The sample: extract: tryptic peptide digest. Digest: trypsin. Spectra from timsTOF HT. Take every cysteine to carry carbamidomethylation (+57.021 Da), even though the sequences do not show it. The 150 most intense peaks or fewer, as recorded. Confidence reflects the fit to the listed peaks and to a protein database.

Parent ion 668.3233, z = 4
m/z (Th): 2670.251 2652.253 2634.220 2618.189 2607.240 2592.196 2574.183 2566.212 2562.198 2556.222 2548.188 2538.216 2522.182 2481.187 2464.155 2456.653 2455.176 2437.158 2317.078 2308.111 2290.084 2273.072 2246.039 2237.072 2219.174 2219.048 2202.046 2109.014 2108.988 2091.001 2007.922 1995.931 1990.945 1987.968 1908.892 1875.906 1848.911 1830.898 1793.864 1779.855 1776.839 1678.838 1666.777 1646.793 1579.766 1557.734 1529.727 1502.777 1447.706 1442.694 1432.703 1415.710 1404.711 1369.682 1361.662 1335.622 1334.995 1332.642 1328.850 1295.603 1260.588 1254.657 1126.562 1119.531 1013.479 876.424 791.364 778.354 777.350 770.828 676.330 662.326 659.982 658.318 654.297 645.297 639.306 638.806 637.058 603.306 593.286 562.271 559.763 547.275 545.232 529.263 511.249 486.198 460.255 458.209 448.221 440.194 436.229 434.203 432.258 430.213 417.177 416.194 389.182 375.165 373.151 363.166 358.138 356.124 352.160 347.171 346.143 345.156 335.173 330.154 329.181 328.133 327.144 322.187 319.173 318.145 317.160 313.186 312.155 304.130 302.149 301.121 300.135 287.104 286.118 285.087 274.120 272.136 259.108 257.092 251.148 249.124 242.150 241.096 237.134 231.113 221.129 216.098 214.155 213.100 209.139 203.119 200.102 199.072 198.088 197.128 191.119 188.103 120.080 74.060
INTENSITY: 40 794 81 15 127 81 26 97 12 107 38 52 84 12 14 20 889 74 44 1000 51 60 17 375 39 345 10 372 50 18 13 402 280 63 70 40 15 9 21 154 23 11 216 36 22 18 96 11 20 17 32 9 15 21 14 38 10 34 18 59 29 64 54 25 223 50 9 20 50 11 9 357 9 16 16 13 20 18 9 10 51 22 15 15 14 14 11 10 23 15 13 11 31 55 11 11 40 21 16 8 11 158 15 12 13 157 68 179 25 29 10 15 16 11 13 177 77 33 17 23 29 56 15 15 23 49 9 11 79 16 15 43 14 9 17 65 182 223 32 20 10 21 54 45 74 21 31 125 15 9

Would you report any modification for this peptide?
None.

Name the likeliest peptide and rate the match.
NTFAQLSELHCDKLHVDPENFR, secure

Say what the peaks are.
Imm-T (74.060) | Imm-F (120.080) | a2 (188.103) | b2-H2O (198.088) | b2-NH3 (199.072) | internal AQ (200.102) | internal HV-CO (209.139) | internal QL-CO (214.155) | b2 (216.098) | internal TF-CO (221.129) | internal TF-H2O (231.113) | internal HV (237.134) | internal QL (242.150) | internal TF (249.124) | internal LH (251.148) | internal VDP (312.155) | internal AQL (313.186) | y2 (322.187) | internal QLS (329.181) | a3 (335.173) | b3-H2O (345.156) | b3-NH3 (346.143) | internal FAQ (347.171) | internal HVD (352.160) | b3 (363.166) | y6++ (389.182) | b4-H2O (416.194) | b4-NH3 (417.177) | b4 (434.203) | y3 (436.229) | internal TFAQ (448.221) | internal FAQL (460.255) | b5-NH3 (545.232) | y5-NH3 (645.297) | b6-NH3 (658.318) | y5 (662.326) | y6 (777.350) | y6 isotope (778.354) | y7 (876.424) | y8 (1013.479) | y9 (1126.562) | y10 (1254.657) | y11 (1369.682) | y12 (1529.727) | y13 (1666.777) | b15-H2O (1776.839) | y14 (1779.855) | b16-H2O (1875.906) | y15 (1908.892) | b17-H2O (1990.945) | y16 (1995.931) | y17-H2O (2091.001) | y17 (2109.014) | y18-H2O (2219.048) | y18 (2237.072) | y19-H2O (2290.084) | y19 (2308.111) | y20-H2O (2437.158) | y20 (2455.176) | y21-H2O (2538.216) | y21 (2556.222)

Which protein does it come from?
Hemoglobin subunit epsilon 1 (LOC106048582, A0A8B9DVS6, Anser cygnoides), residues 111 to 132; number of other genes with the same peptide: 1.

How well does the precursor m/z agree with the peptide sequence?
Since the calculated m/z is 668.3237, the error works out to -0.6 ppm.

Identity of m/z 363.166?
Peak at m/z 363.166, assigned b3: the first 3 residues (NTF), charge 1+.

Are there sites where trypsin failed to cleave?
The missed-cleavage count is 1, with no cut after K13.